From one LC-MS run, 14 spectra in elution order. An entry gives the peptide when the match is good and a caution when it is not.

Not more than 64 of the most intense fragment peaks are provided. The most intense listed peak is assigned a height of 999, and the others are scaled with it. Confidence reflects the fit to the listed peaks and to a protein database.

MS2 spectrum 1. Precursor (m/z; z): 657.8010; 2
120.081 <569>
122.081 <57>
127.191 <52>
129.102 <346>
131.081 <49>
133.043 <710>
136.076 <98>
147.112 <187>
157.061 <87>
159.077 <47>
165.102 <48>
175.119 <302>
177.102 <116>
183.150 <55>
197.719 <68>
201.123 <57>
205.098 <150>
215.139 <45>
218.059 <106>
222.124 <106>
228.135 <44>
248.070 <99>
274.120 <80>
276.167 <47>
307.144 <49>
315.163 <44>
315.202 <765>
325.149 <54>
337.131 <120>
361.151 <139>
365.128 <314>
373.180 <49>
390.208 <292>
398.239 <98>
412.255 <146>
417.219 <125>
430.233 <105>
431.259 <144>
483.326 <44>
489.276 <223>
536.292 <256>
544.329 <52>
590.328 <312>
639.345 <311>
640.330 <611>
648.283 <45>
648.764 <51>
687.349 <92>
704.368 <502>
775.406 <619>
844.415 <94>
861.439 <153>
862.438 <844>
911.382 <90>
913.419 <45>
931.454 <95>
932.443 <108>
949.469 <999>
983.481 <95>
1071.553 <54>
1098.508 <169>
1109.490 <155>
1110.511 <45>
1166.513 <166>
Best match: FGC(+57.02)SSANTVNTR as its M+1 isotope
Confidence: 0.99
Identified fragments:
120.081,immonium F
131.081,int(SA-CO)
133.043,immonium C(cam)
159.077,int(SA)
175.119,y1
177.102,a2
201.123,int(TV)
205.098,b2
218.059,int(GC(+57.02))
248.070,int(C(+57.02)S)
276.167,y2
315.163,int(NTV)
337.131,a3
365.128,b3
373.180,y3-NH3
390.208,y3
489.276,y4
590.328,y5
687.349,y6-NH3
704.368,y6
775.406,y7
844.415,y8-H2O
862.438,y8
931.454,y9-H2O
932.443,y9-NH3
949.469,y9
1109.490,y10
1166.513,y11

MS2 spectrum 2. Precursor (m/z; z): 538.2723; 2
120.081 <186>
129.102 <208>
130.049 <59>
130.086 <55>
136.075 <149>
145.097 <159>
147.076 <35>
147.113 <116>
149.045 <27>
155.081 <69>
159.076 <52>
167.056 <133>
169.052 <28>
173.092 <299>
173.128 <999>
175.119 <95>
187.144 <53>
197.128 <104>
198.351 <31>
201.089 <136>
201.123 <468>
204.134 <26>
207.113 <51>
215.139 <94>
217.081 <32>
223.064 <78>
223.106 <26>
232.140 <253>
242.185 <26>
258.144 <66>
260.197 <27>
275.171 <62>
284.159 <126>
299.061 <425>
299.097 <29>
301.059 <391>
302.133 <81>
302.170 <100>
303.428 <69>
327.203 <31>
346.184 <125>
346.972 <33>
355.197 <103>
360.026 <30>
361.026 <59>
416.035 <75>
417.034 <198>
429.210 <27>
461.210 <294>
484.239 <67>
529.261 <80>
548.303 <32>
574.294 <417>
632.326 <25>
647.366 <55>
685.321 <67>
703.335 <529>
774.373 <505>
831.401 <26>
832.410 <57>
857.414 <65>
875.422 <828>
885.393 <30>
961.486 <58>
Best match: SLTAEIN(+0.98)NGR
Confidence: 0.85
Close rivals: SLTAEINN(+0.98)GR, 0.15
Same sequence; the site is what is uncertain.
Identified fragments, assuming the first:
145.097,int(TA-CO)
155.081,int(TA-H2O)
173.092,int(TA)
173.128,a2
175.119,y1
187.144,int(LT-CO)
197.128,int(LT-H2O)
201.089,int(AE)
201.123,b2
215.139,int(LT)
232.140,y2
284.159,b3-H2O
302.133,int(TAE)
302.170,b3
346.184,y3
355.197,b4-H2O
429.210,y8-H2O++
461.210,y4
484.239,b5-H2O
529.261,precursor-H2O++
574.294,y5
685.321,y6-H2O
703.335,y6
774.373,y7
857.414,y8-H2O
875.422,y8

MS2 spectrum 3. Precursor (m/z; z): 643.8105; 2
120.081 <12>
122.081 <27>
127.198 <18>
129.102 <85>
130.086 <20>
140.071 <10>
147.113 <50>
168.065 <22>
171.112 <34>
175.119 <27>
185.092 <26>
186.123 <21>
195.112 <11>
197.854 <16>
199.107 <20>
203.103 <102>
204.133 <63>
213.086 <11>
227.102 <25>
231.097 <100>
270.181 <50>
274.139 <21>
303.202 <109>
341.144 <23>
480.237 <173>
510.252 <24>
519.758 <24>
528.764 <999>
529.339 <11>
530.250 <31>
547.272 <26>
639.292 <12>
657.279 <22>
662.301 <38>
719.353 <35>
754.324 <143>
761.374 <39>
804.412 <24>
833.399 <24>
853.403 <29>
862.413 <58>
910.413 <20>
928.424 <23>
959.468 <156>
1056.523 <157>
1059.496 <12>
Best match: TEPPTVDEDVGK
Confidence: 0.99
Identified fragments:
129.102,y1-H2O
130.086,y1-NH3
147.113,y1
171.112,int(PT-CO)
186.123,y2-H2O
195.112,int(PP)
199.107,int(PT)
203.103,a2
204.133,y2
213.086,b2-H2O
227.102,int(EP)
231.097,b2
303.202,y3
480.237,y9++
510.252,int(PPTVD)
519.758,y10-H2O++
528.764,y10++
530.250,y5-NH3
547.272,y5
662.301,y6
761.374,y7
862.413,y8
959.468,y9
1056.523,y10

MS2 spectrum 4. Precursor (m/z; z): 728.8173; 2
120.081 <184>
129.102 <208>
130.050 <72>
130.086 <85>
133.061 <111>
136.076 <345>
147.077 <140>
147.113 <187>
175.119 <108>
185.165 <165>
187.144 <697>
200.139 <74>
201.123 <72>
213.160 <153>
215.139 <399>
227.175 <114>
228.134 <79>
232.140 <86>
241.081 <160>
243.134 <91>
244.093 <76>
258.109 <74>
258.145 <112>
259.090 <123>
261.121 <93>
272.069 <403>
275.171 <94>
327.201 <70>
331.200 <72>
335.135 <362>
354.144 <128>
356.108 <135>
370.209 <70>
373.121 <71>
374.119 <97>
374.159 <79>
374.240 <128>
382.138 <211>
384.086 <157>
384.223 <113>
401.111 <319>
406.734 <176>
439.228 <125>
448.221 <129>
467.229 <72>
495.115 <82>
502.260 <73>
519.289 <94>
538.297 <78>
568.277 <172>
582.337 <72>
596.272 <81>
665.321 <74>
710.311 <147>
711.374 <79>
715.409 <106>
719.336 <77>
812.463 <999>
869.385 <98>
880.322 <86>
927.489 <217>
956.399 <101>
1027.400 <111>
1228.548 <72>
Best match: C(+57.02)Q(-17.03)EEDPGANVVQK
Confidence: 0.40
Identified fragments:
129.102,y1-H2O
130.086,y1-NH3
147.113,y1
258.145,y2-NH3
272.069,b2
275.171,y2
327.201,int(VVQ)
356.108,int(EED-H2O)
373.121,a3
374.119,int(EED)
374.240,y3
384.086,b3-NH3
384.223,int(ANVV)
401.111,b3
406.734,y8++
439.228,int(PGANV)
538.297,int(PGANVV)
715.409,y7
812.463,y8
927.489,y9

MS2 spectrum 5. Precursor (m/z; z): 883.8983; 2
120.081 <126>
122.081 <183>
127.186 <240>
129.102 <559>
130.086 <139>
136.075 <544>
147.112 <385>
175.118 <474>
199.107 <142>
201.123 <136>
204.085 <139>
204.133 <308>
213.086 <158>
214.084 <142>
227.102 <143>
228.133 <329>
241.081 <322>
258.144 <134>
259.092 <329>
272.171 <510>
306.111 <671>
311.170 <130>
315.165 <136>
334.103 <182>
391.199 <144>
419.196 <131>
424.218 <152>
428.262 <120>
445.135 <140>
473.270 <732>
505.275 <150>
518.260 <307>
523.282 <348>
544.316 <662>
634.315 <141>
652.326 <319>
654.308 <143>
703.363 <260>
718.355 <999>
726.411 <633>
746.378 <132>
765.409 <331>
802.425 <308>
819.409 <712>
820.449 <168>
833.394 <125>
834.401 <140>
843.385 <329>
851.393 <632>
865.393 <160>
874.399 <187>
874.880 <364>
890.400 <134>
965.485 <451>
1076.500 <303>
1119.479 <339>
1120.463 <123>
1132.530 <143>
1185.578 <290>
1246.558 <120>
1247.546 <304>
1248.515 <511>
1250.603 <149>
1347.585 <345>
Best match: TGM(+15.99)IVEGGDGDPGC(+57.02)EKK as its M+1 isotope
Confidence: 0.99
Identified fragments:
129.102,y1-H2O
130.086,y1-NH3
147.112,y1
306.111,b3
391.199,a4
419.196,b4
518.260,b5
718.355,y6
833.394,y7
834.401,y7 13C
851.393,precursor-CH4SO++
874.399,precursor-H2O++
874.880,precursor-NH3++
890.400,y8
1119.479,y11
1248.515,y12
1347.585,y13

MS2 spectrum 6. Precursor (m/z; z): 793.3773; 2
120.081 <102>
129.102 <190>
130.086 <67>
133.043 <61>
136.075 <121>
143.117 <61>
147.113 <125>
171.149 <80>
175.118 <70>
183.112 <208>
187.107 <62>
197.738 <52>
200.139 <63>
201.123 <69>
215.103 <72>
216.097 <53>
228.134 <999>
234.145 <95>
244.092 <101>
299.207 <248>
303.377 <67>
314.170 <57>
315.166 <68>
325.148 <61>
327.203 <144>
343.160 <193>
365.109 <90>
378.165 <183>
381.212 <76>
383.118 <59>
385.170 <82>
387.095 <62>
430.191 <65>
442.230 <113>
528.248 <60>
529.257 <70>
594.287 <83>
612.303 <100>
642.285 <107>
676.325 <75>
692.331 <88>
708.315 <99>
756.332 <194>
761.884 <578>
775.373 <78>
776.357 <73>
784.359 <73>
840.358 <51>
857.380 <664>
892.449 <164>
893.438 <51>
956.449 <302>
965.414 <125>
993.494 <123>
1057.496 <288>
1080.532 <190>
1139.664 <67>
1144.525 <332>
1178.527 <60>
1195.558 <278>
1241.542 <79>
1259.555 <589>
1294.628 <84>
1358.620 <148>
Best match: AGVVDSTVTNNM(+15.99)FSK
Confidence: 0.99
Identified fragments:
120.081,immonium F
129.102,y1-H2O
130.086,y1-NH3
147.113,y1
183.112,int(TV-H2O)
187.107,int(VD-CO)
200.139,a3
201.123,int(TV)
215.103,int(VD)
216.097,int(TN)
228.134,b3
234.145,y2
299.207,a4
314.170,int(VVD)
315.166,int(VTN)
327.203,b4
381.212,y3
442.230,b5
528.248,y4
529.257,b6
612.303,b7-H2O
642.285,y5
692.331,y6-CH4SO
756.332,y6
840.358,y7-NH3
857.380,y7
892.449,y8-CH4SO
956.449,y8
993.494,y9-CH4SO
1057.496,y9
1080.532,y10-CH4SO
1144.525,y10
1195.558,y11-CH4SO
1241.542,y11-H2O
1259.555,y11
1294.628,y12-CH4SO
1358.620,y12

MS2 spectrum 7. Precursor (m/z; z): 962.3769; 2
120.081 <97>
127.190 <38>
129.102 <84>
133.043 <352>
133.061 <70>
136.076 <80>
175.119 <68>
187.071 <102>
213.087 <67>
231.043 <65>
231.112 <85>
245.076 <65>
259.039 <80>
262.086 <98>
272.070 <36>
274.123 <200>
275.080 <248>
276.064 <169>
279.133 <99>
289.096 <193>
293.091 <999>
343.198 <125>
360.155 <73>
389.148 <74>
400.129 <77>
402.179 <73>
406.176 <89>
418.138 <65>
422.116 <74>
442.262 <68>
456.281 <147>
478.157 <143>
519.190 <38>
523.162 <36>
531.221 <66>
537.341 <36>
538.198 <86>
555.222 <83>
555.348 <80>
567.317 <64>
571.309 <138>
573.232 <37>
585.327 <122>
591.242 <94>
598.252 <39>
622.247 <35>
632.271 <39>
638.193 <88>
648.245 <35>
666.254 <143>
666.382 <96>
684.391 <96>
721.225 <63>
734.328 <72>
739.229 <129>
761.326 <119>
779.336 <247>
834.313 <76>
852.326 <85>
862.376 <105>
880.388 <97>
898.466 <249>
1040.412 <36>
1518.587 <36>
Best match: FTEC(+57.02)QITC(+57.02)C(+57.02)TTDLC(+57.02)N as its M+1 isotope
Confidence: 0.99
Identified fragments:
120.081,immonium F
133.043,immonium C(cam)
133.061,y1
231.112,b2-H2O
275.080,y2-H2O
276.064,y2-NH3
293.091,y2
343.198,int(QIT)
360.155,b3-H2O
389.148,y3-NH3
400.129,int(EC(+57.02)Q-H2O)
402.179,int(C(+57.02)QI)
406.176,y3
418.138,int(EC(+57.02)Q)
422.116,int(TC(+57.02)C(+57.02))
478.157,int(C(+57.02)TTD)
519.190,int(TEC(+57.02)Q)
523.162,int(TC(+57.02)C(+57.02)T)
531.221,int(EC(+57.02)QI)
538.198,b4
622.247,y5
648.245,b5-H2O
666.254,b5
761.326,b6-H2O
779.336,b6
862.376,b7-H2O
880.388,b7
1040.412,b8

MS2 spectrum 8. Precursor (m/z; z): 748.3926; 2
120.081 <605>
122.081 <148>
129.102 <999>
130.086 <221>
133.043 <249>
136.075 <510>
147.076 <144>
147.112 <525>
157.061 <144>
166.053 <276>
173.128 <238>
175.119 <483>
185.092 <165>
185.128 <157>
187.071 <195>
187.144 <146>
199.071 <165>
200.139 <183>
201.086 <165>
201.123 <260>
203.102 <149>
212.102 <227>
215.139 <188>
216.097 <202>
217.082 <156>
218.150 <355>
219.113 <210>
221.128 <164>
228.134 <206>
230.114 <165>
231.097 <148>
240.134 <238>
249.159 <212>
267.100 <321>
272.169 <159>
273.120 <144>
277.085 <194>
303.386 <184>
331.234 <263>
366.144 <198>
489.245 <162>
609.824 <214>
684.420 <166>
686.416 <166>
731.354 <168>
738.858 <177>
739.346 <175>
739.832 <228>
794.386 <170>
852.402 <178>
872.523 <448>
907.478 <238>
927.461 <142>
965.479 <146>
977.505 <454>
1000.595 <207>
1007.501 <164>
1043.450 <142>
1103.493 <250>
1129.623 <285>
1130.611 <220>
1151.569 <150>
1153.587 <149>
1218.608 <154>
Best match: FAM(+15.99)EQSVQQVLAK as its M+1 isotope
Confidence: 0.99
Identified fragments:
120.081,immonium F
129.102,y1-H2O
130.086,y1-NH3
147.112,y1
200.139,y2-H2O
201.123,y2-NH3
218.150,y2
219.113,b2
331.234,y3
366.144,b3
686.416,y6
872.523,y8
1000.595,y9
1129.623,y10

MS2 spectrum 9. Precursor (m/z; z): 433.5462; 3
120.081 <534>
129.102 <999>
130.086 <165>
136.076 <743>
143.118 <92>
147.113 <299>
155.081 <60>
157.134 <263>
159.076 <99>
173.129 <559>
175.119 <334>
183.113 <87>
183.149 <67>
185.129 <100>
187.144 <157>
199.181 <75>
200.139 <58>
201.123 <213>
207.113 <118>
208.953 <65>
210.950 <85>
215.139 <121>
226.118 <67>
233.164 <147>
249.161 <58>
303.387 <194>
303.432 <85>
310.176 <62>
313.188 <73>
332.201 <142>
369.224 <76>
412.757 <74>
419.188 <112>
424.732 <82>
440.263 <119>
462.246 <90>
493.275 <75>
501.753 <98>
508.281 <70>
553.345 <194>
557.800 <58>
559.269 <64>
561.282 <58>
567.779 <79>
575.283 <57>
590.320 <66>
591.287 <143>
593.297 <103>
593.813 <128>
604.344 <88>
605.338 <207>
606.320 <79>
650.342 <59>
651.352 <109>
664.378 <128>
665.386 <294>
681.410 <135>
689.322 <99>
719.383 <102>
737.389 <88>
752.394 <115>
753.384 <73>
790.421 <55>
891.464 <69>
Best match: YNETAKEWTR as its M+1 isotope
Confidence: 0.95
Identified fragments:
136.076,immonium Y
175.119,y1
462.246,y3
501.753,y8-H2O++
559.269,y9-NH3++
567.779,y9++
591.287,y4
689.322,b6-H2O
719.383,y5
790.421,y6
891.464,y7

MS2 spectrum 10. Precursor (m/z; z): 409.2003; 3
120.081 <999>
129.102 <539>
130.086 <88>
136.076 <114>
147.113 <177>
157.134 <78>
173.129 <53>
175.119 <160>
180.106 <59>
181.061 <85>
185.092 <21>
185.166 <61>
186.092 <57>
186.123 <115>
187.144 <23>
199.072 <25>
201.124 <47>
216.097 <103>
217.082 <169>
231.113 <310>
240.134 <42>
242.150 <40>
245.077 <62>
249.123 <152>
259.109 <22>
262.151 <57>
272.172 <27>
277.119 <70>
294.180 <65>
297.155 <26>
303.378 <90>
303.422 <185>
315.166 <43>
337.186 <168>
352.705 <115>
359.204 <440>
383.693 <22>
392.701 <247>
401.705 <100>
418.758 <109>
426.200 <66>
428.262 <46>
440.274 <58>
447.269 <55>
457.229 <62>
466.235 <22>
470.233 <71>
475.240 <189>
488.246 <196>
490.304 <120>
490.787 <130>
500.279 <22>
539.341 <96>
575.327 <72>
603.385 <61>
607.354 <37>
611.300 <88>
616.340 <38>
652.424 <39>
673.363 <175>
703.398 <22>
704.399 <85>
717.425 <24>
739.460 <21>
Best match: no peptide assigned

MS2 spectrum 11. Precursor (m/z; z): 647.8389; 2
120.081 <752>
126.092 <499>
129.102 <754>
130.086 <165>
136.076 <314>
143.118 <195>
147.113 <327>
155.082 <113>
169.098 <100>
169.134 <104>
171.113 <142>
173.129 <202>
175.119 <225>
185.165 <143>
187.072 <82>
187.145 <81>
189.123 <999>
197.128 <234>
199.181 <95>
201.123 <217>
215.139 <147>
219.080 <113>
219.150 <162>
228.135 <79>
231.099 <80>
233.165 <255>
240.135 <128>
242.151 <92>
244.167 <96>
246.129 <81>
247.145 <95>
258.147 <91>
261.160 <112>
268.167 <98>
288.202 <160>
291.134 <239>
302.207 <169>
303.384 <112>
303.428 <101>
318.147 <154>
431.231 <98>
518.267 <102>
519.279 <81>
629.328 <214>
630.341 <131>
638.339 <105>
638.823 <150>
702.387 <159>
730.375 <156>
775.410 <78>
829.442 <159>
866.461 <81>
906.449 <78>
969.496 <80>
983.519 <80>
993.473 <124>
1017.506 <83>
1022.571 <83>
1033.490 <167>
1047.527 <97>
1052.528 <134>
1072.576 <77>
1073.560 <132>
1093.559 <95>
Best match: FVAM(+15.99)VTPEDLR as its M+1 isotope
Confidence: 0.70
Identified fragments:
120.081,immonium F
175.119,y1
219.150,a2
247.145,b2
288.202,y2
629.328,y5
638.823,precursor-NH3++
730.375,y6
829.442,y7
983.519,y9-CH4SO
1047.527,y9

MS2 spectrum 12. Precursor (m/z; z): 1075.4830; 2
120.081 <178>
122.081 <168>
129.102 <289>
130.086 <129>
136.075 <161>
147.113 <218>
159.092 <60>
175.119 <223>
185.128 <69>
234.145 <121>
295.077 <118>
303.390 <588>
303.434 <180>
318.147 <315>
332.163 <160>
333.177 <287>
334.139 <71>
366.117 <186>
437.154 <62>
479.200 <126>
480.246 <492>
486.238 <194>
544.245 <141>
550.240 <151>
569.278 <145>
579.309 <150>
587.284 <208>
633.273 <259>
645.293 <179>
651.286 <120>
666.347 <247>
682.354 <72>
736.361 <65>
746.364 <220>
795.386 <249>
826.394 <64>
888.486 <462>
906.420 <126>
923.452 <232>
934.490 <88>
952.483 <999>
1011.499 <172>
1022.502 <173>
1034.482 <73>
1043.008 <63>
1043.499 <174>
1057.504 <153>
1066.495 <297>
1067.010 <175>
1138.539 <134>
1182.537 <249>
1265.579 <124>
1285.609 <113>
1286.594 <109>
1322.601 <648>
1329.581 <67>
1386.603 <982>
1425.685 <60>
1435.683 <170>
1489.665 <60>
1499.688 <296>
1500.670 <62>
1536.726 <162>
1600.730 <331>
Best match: LAMM(+31.99)ATIGM(+15.99)C(+57.02)VQESVFGEK
Confidence: 0.65
Close rivals: LAM(+31.99)MATIGM(+15.99)C(+57.02)VQESVFGEK, 0.25
Same sequence; the site is what is uncertain.
Identified fragments, assuming the first:
120.081,immonium F
129.102,y1-H2O
130.086,y1-NH3
147.113,y1
185.128,b2
295.077,int(MM(+31.99))
318.147,int(IGM(+15.99))
333.177,y3
334.139,int(FGE)
366.117,int(AMM(+31.99))
437.154,int(AMM(+31.99)A)
479.200,b4
480.246,y4
550.240,b5
579.309,y5
633.273,b6-H2O
651.286,b6
666.347,y6
746.364,b7-H2O
795.386,y7
906.420,y8-NH3
923.452,y8
1022.502,y9
1066.495,precursor-H2O++
1182.537,y10
1265.579,y11-CH4SO
1322.601,y12-CH4SO
1329.581,y11
1386.603,y12
1435.683,y13-CH4SO
1499.688,y13
1536.726,y14-CH4SO
1600.730,y14

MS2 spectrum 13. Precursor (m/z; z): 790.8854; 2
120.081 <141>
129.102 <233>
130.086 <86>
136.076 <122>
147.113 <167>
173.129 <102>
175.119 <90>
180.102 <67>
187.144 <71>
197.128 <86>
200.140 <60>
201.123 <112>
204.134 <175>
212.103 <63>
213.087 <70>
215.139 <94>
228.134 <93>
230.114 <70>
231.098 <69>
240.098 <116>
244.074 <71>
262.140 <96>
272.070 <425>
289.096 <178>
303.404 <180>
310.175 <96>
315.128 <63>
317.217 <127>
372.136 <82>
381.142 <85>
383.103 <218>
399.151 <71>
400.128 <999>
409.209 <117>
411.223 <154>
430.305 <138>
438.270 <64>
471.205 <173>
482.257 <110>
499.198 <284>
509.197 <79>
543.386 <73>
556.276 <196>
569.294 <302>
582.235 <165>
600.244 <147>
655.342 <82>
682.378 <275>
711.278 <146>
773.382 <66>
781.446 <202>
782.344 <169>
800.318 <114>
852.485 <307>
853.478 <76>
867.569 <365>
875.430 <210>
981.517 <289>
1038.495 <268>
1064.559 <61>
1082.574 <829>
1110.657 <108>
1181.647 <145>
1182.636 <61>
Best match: C(+57.02)QQ(-17.03)VTEAVLSATYK
Confidence: 0.65
Close rivals: C(+57.02)Q(-17.03)QVTEAVLSATYK, 0.10
Same sequence; the site is what is uncertain.
Identified fragments, assuming the first:
129.102,y1-H2O
130.086,y1-NH3
136.076,immonium Y
147.113,y1
173.129,int(VT-CO)
201.123,int(VT)
212.103,int(QQ(-17.03)-CO)
213.087,int(TE-H2O)
231.098,int(TE)
240.098,int(QQ(-17.03))
272.070,b2-NH3
289.096,b2
310.175,y2
372.136,a3
383.103,b3-NH3
400.128,b3
411.223,y3
471.205,a4
482.257,y4
499.198,b4
569.294,y5
582.235,b5-H2O
600.244,b5
682.378,y6
711.278,b6-H2O
781.446,y7
800.318,b7
852.485,y8
981.517,y9
1064.559,y10-H2O
1082.574,y10
1181.647,y11

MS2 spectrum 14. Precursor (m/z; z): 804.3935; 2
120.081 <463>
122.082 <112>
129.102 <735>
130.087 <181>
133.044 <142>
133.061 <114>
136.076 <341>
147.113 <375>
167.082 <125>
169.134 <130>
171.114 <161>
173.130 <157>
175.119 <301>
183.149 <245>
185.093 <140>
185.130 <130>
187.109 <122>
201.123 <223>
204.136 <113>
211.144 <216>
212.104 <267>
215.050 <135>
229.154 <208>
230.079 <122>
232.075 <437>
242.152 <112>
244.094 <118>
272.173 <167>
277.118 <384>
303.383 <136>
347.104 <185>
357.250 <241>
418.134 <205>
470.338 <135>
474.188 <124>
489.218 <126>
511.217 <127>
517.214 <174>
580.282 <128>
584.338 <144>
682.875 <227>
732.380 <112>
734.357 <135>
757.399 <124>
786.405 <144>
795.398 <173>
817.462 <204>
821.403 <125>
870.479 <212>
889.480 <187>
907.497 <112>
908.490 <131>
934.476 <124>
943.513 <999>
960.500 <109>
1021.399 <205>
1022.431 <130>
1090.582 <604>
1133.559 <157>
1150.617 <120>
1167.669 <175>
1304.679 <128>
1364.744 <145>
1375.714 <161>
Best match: AC(+57.02)ADVFPSSSDLPIK as its M+1 isotope
Confidence: 0.99
Identified fragments:
120.081,immonium F
129.102,y1-H2O
130.087,y1-NH3
133.044,immonium C(cam)
147.113,y1
232.075,b2
347.104,int(C(+57.02)AD)
357.250,y3
418.134,b4
470.338,y4
474.188,int(PSSSD)
489.218,a5
517.214,b5
943.513,y9
1022.431,b10
1090.582,y10
1304.679,y12
1375.714,y13

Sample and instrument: Proteolysis was carried out with trypsin. Ion dissociation was performed by HCD.